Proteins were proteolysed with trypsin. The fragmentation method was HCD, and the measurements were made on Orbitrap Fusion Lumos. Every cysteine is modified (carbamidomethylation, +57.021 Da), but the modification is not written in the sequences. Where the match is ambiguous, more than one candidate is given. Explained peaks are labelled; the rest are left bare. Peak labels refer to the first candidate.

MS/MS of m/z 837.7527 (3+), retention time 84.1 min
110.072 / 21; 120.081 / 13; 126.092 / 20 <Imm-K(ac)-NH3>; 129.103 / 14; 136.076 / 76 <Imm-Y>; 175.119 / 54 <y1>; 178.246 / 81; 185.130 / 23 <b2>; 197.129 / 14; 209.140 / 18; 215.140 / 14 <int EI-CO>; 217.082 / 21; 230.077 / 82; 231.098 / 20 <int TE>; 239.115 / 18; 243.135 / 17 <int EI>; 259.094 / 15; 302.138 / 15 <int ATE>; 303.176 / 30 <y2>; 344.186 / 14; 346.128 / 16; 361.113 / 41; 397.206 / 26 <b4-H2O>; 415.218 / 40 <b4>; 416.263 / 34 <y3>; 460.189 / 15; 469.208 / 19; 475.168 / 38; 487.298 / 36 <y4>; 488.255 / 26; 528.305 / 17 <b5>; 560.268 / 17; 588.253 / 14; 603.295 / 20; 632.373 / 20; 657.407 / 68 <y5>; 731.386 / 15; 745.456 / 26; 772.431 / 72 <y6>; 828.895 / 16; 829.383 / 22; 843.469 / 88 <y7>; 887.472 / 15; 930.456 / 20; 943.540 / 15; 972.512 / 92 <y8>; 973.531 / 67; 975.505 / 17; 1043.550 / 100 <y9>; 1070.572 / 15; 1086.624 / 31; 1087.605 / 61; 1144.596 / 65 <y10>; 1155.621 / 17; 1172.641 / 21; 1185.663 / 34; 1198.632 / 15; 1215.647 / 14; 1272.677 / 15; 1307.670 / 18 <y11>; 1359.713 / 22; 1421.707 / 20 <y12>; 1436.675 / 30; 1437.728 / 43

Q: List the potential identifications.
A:
* IATEIYGADGVNYTAEADK(+42.01)AIQR [90%]

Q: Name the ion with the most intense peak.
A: That's y9 at m/z 1043.550, in other words the last 9 residues (AEADKAIQR), charge 1+.

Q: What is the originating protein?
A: Formate--tetrahydrofolate ligase (fhs, Q2RM91), residues 454 to 476 (shared; other genes: 1).

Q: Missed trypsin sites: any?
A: No missed sites.